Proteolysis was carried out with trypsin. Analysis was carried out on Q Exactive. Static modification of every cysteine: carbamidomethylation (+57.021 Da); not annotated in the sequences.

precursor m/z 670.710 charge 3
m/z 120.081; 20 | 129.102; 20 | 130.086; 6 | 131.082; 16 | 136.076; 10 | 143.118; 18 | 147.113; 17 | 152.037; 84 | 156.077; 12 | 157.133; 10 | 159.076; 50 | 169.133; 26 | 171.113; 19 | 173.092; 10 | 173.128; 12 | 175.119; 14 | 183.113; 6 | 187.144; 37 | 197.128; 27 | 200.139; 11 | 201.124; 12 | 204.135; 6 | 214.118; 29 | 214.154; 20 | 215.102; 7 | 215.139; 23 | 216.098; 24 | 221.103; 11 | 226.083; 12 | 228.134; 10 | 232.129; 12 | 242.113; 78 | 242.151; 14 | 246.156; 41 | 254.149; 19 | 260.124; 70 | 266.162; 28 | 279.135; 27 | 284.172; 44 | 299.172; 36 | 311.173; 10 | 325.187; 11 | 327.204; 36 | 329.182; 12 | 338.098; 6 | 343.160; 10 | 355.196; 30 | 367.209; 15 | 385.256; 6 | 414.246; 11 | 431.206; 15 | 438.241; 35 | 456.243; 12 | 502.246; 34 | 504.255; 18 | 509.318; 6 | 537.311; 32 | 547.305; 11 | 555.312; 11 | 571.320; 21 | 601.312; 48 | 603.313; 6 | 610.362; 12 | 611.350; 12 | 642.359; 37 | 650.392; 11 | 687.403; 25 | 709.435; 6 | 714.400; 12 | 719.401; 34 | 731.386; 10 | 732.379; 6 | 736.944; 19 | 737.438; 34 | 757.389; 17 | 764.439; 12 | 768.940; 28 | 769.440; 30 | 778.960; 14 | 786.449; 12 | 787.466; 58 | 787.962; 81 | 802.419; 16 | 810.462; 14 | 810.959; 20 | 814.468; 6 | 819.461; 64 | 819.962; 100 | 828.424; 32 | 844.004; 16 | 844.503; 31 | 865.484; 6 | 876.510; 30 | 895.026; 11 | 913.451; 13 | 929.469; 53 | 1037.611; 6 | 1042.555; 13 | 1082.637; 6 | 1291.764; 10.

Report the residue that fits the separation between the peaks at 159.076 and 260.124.
The spacing comes out at 101.048. That corresponds to threonine (T), residue mass 101.048.

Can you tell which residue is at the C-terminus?
Lysine [K].

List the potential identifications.
1) TGTLTVGRPVVTNIVAM[Oxidation]HK 99%

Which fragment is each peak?
819.962 -> y15^2 isotope; 787.962 -> y15-CH4SO^2 isotope; 242.113 -> b3-H2O; 260.124 -> b3; 819.461 -> y15^2; 787.466 -> y15-CH4SO^2; 159.076 -> b2; 601.312 -> y5; 284.172 -> y2; 327.204 -> int(NIV); 438.241 -> y4-CH4SO; 719.401 -> y13^2; 502.246 -> y4; 537.311 -> y5-CH4SO; 355.196 -> b4-H2O; 769.440 -> y14^2 isotope; 768.940 -> y14^2; 266.162 -> y2-H2O; 687.403 -> y13-CH4SO^2; 129.102 -> y1-H2O; 810.959 -> y15-NH3^2; 736.944 -> y14-CH4SO^2; 147.113 -> y1; 131.082 -> a2; 431.206 -> y3; 367.209 -> y3-CH4SO; 810.462 -> y15-H2O^2; 714.400 -> y6; 786.449 -> b8; 456.243 -> b5-H2O; 232.129 -> a3; 764.439 -> y7-CH4SO; 329.182 -> int(TNI); 414.246 -> int(TVGR); 555.312 -> b6-H2O; 650.392 -> y6-CH4SO; 311.173 -> int(TNI-H2O); 130.086 -> y1-NH3; 865.484 -> b9-H2O

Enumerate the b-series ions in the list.
b2, b3 and b8.

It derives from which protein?
Manganese-exporting P-type ATPase (ctpC, P9WPT5), residues 410 to 428.